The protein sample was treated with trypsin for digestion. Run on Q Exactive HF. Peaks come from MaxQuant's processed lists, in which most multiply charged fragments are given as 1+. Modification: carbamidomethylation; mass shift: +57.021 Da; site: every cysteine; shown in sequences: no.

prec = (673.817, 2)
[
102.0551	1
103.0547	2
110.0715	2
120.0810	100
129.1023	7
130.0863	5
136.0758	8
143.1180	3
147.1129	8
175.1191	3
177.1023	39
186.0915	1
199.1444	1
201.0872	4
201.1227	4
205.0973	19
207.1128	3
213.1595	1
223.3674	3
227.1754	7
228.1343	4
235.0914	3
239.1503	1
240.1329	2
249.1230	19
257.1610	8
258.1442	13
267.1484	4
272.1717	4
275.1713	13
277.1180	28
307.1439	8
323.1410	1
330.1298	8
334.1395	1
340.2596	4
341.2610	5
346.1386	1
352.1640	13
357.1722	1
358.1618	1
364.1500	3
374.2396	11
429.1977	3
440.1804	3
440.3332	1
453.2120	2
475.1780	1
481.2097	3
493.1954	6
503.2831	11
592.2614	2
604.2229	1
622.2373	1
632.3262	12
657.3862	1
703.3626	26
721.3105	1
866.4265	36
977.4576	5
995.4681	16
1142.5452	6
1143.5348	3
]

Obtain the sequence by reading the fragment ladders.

Since the precursor at m/z 673.817 has charge 2+, its neutral mass is 1345.619 Da.

The y ions, taken from the C-terminus, build up from water plus a proton (19.018):
y1 147.1129: +128.0951 = K
y2 275.1713: +128.0584 = Q
y3 374.2396: +99.0683 = V
y4 503.2831: +129.0435 = E
y5 632.3262: +129.0431 = E
y6 703.3626: +71.0364 = A
y7 866.4265: +163.0639 = Y
y8 995.4681: +129.0416 = E
y9 1142.5452: +147.0771 = F
Last y ion to MH+: 204.08 = possibly F + G

b series | from N-terminus | start H+ (1.007):
b2 205.0973: +204.0900 = possibly F + G
b3 352.1640: +147.0667 = F
b4 481.2097: +129.0457 = E

From these steps alone: <gap 204.0900>FEYAEEVQK.

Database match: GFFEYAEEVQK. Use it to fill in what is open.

204.0900: GF, 204.090 by calculation
Whole peptide: calculated 1345.619 Da, measured 1345.619.

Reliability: confident
Fragment annotation: 120.0810 is imm. F | 177.1023 is a(2) | 866.4265 is y(7) | 277.1180 is FE internal | 703.3626 is y(6) | 205.0973 is b(2) | 249.1230 is FE-CO internal | 995.4681 is y(8) | 275.1713 is y(2) | 352.1640 is b(3) | 258.1442 is y(2)-NH3 | 632.3262 is y(5) | 374.2396 is y(3) | 503.2831 is y(4) | 330.1298 is AEE internal | 147.1129 is y(1) | 136.0758 is imm. Y | 257.1610 is y(2)-H2O | 129.1023 is y(1)-H2O | 1142.5452 is y(9) | 493.1954 is EYAE internal | 977.4576 is y(8)-H2O | 130.0863 is y(1)-NH3 | 228.1343 is VQ internal | 201.0872 is AE internal | 364.1500 is EYA internal | 429.1977 is AEEV internal | 440.1804 is FEY internal | 481.2097 is b(4) | 453.2120 is a(4) | 358.1618 is EEV internal | 102.0551 is imm. E | 346.1386 is EYA-H2O internal